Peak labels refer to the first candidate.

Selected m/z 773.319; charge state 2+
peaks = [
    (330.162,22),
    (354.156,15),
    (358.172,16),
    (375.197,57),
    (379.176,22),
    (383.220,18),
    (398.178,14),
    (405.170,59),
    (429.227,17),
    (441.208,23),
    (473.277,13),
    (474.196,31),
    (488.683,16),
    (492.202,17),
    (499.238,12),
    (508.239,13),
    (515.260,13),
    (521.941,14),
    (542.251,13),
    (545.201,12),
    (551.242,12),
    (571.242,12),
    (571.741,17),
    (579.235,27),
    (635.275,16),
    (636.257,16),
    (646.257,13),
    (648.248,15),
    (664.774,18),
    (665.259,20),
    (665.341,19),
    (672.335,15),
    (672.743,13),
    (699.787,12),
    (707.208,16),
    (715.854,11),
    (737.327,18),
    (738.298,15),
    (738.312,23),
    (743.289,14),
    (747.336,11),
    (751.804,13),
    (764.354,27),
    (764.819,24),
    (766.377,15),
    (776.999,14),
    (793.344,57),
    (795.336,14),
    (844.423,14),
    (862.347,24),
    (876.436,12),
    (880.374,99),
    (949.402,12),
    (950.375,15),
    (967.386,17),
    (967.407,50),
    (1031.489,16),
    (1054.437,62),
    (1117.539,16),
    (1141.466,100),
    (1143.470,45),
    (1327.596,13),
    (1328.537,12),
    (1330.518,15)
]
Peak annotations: 358.172 -> y3-NH3 | 375.197 -> y3 | 405.170 -> b4 | 474.196 -> b5-H2O | 492.202 -> b5 | 551.242 -> a6 | 571.242 -> y11++ | 571.741 -> y11++ M+1 | 579.235 -> b6 | 635.275 -> y5 | 648.248 -> b7-H2O | 793.344 -> y7 | 880.374 -> y8 | 949.402 -> y9-H2O | 950.375 -> y9-NH3 | 967.407 -> y9 | 1054.437 -> y10 | 1141.466 -> y11
Candidate peptides:
1. AFGESSSSGTEMNNK 99%
PTMs: none
Theoretical neutral mass: 1544.6413 Da
Matched intensity: 47%
Bonds covered: 7 of 14
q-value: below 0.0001
Termini: one end was not made by the enzyme

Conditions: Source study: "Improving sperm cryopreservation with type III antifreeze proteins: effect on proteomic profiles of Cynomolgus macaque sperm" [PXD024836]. The digest was prepared with trypsin. Data acquired on timsTOF Pro.